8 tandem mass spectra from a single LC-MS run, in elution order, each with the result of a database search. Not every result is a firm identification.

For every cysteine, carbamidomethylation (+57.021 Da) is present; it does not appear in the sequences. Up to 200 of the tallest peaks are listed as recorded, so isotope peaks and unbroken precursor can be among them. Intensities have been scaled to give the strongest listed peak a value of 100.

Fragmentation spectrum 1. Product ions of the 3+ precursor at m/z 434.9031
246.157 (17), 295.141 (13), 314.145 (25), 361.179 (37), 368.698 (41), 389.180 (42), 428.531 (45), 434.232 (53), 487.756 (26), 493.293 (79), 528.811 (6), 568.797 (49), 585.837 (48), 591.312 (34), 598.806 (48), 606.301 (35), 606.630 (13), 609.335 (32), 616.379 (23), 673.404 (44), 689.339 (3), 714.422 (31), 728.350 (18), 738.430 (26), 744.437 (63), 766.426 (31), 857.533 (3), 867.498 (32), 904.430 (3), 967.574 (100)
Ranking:
1. MNAQLAGGVKGGAK as its M+1 isotope (90%)
2. MN[+0.9840]AQLAGGVKGGAK (10%)
The extra dalton could be deamidation or an isotope peak.
Theoretical neutral mass: 1300.6922 Da
Intensity explained: 29%
Bonds covered: 7 of 13
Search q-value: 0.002
Measured neutral mass: 1301.687 Da (M+1 peak)
Marked peaks (first sequence):
314.15 → internal-NAQ
493.29 → y11(2+)
528.81 → y12(2+)
585.84 → y13(2+)
616.38 → y7
673.40 → y8
744.44 → y9
857.53 → y10

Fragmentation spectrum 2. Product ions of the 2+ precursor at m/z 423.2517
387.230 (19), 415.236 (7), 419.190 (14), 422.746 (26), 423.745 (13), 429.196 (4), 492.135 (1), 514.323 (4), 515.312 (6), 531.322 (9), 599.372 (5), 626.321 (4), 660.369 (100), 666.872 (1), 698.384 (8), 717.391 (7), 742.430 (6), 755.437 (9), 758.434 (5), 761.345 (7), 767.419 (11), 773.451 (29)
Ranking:
1. AIEDRLK as its M+1 isotope (95%)
2. ALDELRK as its M+1 isotope (5%)
More than one peptide fits the precursor and some of the fragments.
Theoretical neutral mass: 843.4814 Da
Intensity explained: 69%
Bonds covered: 5 of 6
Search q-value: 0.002
Measured neutral mass: 844.489 Da (M+1 peak)
Marked peaks (first sequence):
387.23 → y6(2+)
422.75 → p(2+)
429.20 → b4
531.32 → y4
660.37 → y5
698.38 → b6
755.44 → y6-H2O
773.45 → y6

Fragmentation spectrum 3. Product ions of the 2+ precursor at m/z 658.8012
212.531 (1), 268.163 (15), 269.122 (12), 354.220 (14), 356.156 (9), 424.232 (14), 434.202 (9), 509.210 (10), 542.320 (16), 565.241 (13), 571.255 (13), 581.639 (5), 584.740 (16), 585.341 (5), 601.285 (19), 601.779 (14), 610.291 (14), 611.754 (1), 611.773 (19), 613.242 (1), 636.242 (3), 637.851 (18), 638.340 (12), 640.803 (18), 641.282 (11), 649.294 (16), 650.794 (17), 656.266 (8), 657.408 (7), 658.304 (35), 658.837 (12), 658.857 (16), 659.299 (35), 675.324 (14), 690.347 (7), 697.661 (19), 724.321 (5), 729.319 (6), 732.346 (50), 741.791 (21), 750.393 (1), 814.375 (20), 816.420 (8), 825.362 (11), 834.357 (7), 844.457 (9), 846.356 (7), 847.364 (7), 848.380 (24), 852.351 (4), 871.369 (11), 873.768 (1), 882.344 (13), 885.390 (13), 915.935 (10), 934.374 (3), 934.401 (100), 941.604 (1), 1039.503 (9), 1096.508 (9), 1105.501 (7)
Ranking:
1. NPGISDGEWNAR as its M+1 isotope (75%)
2. N[+0.9840]PGISDGEWNAR (25%)
The extra dalton could be deamidation or an isotope peak.
Measured neutral mass: 1315.588 Da (M+1 peak)
Marked peaks (first sequence):
268.16 → internal-PGI
269.12 → b3
601.29 → y11(2+)
641.28 → b7
649.29 → p-H2O(2+)
658.30 → p(2+)
675.32 → y5
732.35 → y6
847.36 → y7
934.40 → y8

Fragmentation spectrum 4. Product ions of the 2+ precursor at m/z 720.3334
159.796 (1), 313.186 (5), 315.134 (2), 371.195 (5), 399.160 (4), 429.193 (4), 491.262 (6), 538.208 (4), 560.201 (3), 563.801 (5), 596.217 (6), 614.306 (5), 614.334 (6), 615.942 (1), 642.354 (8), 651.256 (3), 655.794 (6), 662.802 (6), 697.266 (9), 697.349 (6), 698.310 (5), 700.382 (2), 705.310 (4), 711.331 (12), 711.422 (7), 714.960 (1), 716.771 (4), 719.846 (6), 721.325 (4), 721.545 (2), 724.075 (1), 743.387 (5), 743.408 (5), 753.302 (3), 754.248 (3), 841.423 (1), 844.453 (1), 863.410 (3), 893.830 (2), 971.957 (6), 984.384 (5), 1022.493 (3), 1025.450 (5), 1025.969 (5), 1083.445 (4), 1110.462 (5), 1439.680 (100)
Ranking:
1. PDMDHTTGEPALR (90%)
Theoretical neutral mass: 1438.6511 Da
Intensity explained: 16%
Bonds covered: 4 of 12
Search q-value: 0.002
Measured neutral mass: 1438.652 Da
Marked peaks:
491.26 → y9(2+)
596.22 → b5
662.80 → y12-H2O(2+)
697.27 → b6
711.33 → p-H2O(2+)
743.41 → y7
844.45 → y8
984.38 → b9

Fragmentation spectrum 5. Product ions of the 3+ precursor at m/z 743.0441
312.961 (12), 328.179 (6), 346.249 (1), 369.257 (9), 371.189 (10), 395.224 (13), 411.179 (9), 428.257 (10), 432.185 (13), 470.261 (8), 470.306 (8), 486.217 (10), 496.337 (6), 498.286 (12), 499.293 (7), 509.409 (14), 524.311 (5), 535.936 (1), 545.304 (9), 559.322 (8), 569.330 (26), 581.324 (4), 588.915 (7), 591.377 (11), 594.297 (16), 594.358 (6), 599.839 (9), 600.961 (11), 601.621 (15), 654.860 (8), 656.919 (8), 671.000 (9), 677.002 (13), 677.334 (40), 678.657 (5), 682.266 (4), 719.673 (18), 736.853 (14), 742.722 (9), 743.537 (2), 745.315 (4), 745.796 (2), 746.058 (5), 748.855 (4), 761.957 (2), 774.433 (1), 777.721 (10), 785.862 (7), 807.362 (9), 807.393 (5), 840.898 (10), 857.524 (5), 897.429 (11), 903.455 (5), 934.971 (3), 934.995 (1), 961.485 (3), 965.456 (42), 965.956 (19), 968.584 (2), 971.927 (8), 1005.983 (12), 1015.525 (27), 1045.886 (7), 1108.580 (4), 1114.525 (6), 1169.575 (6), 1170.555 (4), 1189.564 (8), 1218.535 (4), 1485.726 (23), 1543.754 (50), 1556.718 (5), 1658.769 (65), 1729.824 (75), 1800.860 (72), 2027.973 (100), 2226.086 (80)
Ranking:
1. VVVEAAN[+0.9840]GPTTPEGDMVLRDR (90%)
Theoretical neutral mass: 2226.0950 Da
Intensity explained: 39%
Bonds covered: 9 of 20
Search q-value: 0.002
Measured neutral mass: 2226.110 Da
Marked peaks:
395.22 → y6(2+)
498.29 → b5
499.29 → b5 M+1
559.32 → y4
569.33 → b6
594.30 → y10(2+)
961.49 → y8
965.46 → y18(2+)
965.96 → y18(2+) M+1
1005.98 → y19-H2O(2+)
1169.58 → y10-H2O
1170.56 → y10-NH3
1543.75 → y14
1658.77 → y15
1729.82 → y16
1800.86 → y17

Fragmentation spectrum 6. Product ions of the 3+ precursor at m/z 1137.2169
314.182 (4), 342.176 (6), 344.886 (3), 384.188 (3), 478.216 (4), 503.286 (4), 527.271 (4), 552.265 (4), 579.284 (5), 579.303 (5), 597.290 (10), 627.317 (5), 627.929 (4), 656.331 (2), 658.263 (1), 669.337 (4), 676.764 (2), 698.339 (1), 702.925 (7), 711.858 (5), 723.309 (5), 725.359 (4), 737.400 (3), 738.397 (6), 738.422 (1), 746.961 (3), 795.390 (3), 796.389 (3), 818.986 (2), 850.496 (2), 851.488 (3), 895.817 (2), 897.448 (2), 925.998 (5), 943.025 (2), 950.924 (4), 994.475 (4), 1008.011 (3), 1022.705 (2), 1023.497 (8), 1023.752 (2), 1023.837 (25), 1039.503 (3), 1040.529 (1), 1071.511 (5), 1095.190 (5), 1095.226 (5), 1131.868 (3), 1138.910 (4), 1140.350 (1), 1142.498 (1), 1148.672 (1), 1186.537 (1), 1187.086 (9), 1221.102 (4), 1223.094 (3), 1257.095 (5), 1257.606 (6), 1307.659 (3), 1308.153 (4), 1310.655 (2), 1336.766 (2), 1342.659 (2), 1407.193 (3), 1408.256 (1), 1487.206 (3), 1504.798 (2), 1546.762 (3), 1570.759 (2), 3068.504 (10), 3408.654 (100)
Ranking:
1. GAAAAPSAGAATAAPSAGAAAAAGTEGEYTDIPHSQIR as its M+1 isotope (30%)
2. GAAAAPSAGAATAAPSAGAAAAAGTEGEYTDIPHSQ[+0.9840]IR (15%)
The extra dalton could be deamidation or an isotope peak.
Measured neutral mass: 3408.629 Da (M+1 peak)
Marked peaks (first sequence):
314.18 → a5
342.18 → b5
503.29 → y4
579.28 → b8-H2O
597.29 → b8
725.36 → b10
737.40 → y6
738.40 → y6 M+1
850.50 → y7
897.45 → b12
1039.50 → b14
1221.10 → y25(2+)
1342.66 → y28(2+)
1546.76 → b21-H2O
3408.65 → p

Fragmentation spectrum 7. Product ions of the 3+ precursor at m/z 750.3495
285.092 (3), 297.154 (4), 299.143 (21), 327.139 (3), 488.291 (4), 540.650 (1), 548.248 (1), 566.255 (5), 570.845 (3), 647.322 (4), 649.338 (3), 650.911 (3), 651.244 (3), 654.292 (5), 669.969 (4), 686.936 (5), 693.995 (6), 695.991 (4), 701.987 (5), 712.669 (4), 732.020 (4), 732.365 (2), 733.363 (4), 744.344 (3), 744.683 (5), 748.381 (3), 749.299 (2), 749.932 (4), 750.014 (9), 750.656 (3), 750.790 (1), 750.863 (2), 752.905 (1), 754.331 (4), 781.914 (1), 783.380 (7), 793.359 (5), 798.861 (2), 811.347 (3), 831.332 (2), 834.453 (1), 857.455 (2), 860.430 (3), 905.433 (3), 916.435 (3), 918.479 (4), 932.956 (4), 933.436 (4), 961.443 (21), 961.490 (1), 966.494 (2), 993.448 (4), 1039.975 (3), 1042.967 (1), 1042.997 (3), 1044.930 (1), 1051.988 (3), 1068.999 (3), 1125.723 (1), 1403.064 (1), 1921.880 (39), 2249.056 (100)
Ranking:
1. YYGGNEFIDQAERLCQER as its M+1 isotope (40%)
Measured neutral mass: 2248.027 Da (M+1 peak)
Marked peaks:
299.14 → a2
327.14 → b2
744.34 → p-NH3(3+)
744.68 → p-NH3(3+) M+1
831.33 → b7
961.44 → y16(2+)
1042.97 → y17(2+)
1921.88 → y16

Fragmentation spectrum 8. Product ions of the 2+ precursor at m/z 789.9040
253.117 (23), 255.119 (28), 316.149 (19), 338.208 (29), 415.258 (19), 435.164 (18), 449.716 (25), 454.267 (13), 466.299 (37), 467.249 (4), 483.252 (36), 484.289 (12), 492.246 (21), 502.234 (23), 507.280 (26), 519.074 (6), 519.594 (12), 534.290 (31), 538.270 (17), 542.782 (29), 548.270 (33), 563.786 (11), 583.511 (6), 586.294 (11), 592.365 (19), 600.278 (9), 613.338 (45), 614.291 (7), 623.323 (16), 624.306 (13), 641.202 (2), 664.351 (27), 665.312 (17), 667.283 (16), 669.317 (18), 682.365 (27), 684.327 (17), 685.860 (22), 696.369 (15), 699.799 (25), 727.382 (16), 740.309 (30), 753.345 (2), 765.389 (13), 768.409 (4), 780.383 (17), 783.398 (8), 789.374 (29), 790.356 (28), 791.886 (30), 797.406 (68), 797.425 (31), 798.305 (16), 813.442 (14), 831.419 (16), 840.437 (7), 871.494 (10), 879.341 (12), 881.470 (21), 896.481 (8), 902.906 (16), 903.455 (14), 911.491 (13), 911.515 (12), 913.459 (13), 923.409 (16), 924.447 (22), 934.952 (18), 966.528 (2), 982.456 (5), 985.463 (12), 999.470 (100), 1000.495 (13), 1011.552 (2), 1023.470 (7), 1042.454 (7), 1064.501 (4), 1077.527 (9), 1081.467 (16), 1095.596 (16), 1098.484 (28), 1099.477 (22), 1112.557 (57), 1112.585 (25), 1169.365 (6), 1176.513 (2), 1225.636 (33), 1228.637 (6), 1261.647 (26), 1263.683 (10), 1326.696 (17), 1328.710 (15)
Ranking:
1. TDVPKGEANSIITSF (55%)
Measured neutral mass: 1577.793 Da
Marked peaks:
253.12 → y2
316.15 → b3
467.25 → y4
483.25 → internal-PKGEA
548.27 → b11-NH3(2+)
623.32 → y12-H2O(2+)
780.38 → b8-H2O
982.46 → b10-NH3
999.47 → b10
1112.56 → b11
1225.64 → b12
1326.70 → b13

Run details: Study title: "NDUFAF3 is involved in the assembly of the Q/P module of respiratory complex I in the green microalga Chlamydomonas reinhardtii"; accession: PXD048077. Organism(s): Chlamydomonas reinhardtii. Digestion protease: trypsin. Data were collected on Q Exactive.